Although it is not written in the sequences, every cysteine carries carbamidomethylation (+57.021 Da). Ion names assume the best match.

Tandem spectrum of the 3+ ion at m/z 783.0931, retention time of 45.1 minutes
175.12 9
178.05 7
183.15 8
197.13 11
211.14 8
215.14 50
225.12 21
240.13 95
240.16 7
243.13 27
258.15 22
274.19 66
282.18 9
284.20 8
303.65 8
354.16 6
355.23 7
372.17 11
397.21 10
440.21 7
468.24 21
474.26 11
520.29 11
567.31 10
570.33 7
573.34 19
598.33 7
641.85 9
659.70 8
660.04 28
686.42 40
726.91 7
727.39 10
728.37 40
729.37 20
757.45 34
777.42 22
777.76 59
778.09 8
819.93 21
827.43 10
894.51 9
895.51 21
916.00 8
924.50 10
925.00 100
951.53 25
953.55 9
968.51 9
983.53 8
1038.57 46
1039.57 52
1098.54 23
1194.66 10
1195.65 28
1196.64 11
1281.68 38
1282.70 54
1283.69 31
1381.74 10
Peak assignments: {"175.12": "y_1 +R", "274.19": "y_2 +V", "474.26": "y_4 +AE", "573.34": "y_5 +V", "686.42": "y_6 +L", "757.45": "y_7 +A", "894.51": "y_8 +H", "951.53": "y_9 +G", "1038.57": "y_10 +S", "1194.66": "y_12 +GV", "1281.68": "y_13 +S", "924.50": "y_19(2+)", "243.13": "b_2 +EL", "372.17": "b_3 +E", "916.00": "y_19-NH3(2+)", "225.12": "b_2-H2O", "354.16": "b_3-H2O", "215.14": "a_2", "777.42": "prec-NH3(3+)", "240.13": "int AVS-H2O", "258.15": "int AVS", "282.18": "int PLA", "397.21": "int PLAD", "468.24": "int PLADA", "567.31": "int PLADAV", "1039.57": "y_10 M+1"}
Candidate: ELEKPLADAVSGVSGHALVAEVR
Probability: 99%
Other contenders: none close
Mods: none; Molecular formula: C102H171N29O34; Monoisotopic mass: 2346.2543 Da; Error: +1.3 ppm; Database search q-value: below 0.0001; From protein: Adenosylmethionine-8-amino-7-oxononanoate transaminase (RAM_40360, A0A9R0UCZ0); Residues: 325-347; Protein's organism: Amycolatopsis mediterranei; Order taken from the database: E1-L2, P5-V10, G12-V13, A20-E21
Another precursor seems to contribute: LLGAIDGVVPQGGDVR (2+), giving b_3 284.20, b_4 355.23, y_10 983.53, y_11 1098.54

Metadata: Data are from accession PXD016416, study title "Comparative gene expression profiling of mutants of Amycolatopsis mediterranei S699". The biological source of the sample is Amycolatopsis mediterranei S699. The sample: material: cells. Proteins were cut into peptides with trypsin. The instrument used was Q Exactive.